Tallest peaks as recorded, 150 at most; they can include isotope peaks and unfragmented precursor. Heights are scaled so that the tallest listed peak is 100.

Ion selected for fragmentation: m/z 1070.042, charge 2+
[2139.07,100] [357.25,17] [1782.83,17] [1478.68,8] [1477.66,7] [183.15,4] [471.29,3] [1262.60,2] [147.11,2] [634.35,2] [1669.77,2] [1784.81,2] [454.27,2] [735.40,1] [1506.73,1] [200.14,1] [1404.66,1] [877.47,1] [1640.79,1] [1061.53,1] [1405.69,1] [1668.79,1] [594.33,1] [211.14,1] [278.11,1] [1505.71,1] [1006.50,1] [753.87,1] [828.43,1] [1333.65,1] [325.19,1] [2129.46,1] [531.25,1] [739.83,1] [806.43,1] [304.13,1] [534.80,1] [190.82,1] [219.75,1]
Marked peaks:
mz,ion
147.11,y_1 +K
357.25,y_3 +PI
471.29,y_4 +N
634.35,y_5 +Y
735.40,y_6 +T
806.43,y_7 +A
877.47,y_8 +A
1006.50,y_9 +E
1262.60,b_10
1333.65,b_11 +A
1404.66,b_12 +A
1505.71,b_13 +T
1668.79,b_14 +Y
1782.83,b_15 +N
454.27,y_4-17
531.25,b_4-17
1640.79,a_14
1061.53,prec-17^2
2139.07,prec
325.19,int. NPI
Sequence: YERVNLTEQEAATYNPIK (90%)
Molecular formula: C94H147N25O32
Calculated monoisotopic mass: 2138.0644 Da
Share of listed intensity explained: 81%
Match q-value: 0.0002
From protein: Hydroxyacyl-CoA dehydrogenase (NVIE_010920, A0A060HP25)
Protein positions: 290-307
Organism: Nitrososphaera viennensis
Neutral mass: 2138.069 Da
Order not fixed by the main ion series: Y1-Q9, P16-I17

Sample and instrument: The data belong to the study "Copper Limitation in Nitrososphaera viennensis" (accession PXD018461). Sample source (organism): Nitrososphaera viennensis EN76. Conditions of this sample: strain: EN76; material: cells; treatment: copper limitation (TETA chelator); time: 13 days; extract: TRIzol protein extract. Enzyme: trypsin. The mass spectrometer was Q Exactive Plus. Where isotope peaks gave a fragment's charge, it was converted to its singly charged m/z.